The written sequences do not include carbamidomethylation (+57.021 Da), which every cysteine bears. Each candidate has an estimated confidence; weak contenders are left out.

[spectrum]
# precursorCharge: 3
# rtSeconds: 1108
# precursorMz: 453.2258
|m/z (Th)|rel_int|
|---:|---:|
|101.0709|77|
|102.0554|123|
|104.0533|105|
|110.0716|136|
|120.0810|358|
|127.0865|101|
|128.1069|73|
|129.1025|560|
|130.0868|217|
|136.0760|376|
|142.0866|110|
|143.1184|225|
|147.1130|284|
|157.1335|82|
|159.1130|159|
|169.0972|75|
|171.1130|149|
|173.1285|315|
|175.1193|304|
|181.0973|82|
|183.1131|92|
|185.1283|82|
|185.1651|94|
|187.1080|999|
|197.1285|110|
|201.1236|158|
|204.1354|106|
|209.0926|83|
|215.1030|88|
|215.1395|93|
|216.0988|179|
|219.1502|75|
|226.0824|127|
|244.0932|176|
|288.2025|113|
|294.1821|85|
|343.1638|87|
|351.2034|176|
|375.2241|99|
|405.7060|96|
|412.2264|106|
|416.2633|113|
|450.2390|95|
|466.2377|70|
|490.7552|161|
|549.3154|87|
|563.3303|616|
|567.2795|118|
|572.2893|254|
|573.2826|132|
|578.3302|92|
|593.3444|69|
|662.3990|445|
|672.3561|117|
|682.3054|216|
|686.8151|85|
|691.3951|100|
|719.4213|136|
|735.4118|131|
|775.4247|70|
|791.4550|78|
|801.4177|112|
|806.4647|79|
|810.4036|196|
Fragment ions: 147.11 -> y1 +K | 294.18 -> y2 +F | 351.20 -> y3 +G | 567.28 -> y5 +TD | 682.31 -> y6 +D | 810.40 -> y7 +K | 405.71 -> y7 2+ | 490.76 -> y9 2+ +GI | 572.29 -> y10 2+ +Y | 215.10 -> b2 +DV | 129.10 -> y1-H2O | 130.09 -> y1-NH3 | 187.11 -> a2 | 120.08 -> imm F | 136.08 -> imm Y
Sequences that fit:
1. DVYGIKDTDGFK - firm
Chemical formula: C61H92N14O21
Precursor error: -0.4 ppm
Share of listed intensity explained: 39%
Bonds covered: 8 of 11
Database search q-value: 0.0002
Protein's organism: Vibrio cholerae

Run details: Organism(s): Vibrio cholerae O1 biovar El Tor str. N16961. Experimental condition: strain: N16961; material: membrane fraction; fraction: gel band 10. Protease used: trypsin. MS used: Orbitrap Fusion Lumos.